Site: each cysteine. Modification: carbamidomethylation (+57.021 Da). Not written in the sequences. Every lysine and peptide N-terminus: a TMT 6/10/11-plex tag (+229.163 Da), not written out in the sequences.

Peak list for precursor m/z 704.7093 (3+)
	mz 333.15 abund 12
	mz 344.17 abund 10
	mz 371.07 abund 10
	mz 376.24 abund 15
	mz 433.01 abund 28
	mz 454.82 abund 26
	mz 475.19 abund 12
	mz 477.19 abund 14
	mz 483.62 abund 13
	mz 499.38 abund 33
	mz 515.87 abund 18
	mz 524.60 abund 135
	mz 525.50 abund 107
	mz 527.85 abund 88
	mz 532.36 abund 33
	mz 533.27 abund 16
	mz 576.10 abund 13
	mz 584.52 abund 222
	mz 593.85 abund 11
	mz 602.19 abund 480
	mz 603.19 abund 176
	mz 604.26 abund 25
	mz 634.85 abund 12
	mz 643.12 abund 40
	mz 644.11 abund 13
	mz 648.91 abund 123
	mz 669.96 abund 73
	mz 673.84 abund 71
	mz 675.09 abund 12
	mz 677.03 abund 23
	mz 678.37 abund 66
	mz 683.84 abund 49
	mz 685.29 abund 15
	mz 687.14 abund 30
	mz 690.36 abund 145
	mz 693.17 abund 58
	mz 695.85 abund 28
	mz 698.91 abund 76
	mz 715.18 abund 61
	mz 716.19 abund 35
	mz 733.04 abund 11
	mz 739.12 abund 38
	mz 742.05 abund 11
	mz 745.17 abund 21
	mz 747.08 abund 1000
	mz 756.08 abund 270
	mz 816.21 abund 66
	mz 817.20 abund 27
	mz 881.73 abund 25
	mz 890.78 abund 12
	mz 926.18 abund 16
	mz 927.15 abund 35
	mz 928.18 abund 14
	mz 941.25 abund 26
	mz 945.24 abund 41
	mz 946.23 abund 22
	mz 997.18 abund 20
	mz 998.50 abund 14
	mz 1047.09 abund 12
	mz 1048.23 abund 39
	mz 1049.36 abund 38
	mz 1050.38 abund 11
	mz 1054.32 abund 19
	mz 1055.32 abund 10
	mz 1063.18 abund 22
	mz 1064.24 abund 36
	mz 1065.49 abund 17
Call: NPSDPSVAGLETIPTATGR
Probability correct: 0.99
Mods: only the fixed ones
Explained intensity: 65%
Species: Mus musculus
Neutral mass: 2111.106 Da
Fragment annotation: b9++ = 527.85, b10++ or y12-H2O++ = 584.52, y6 = 602.19, y6 isotope = 603.19, b11++ = 648.91, b12-H2O++ = 690.36, y7 = 715.18, y7 isotope = 716.19, b13-H2O++ = 747.08, b13++ = 756.08, y8 = 816.21, y8 isotope = 817.20, y9 = 945.24, y9 isotope = 946.23, b8 = 997.18

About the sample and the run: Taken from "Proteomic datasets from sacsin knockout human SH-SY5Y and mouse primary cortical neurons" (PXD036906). The biological material was derived from Mus musculus. Peptides were generated by digestion with trypsin. MS2 fragmentation method: CID. Low-resolution MS/MS; allow 0.5 m/z on fragment masses.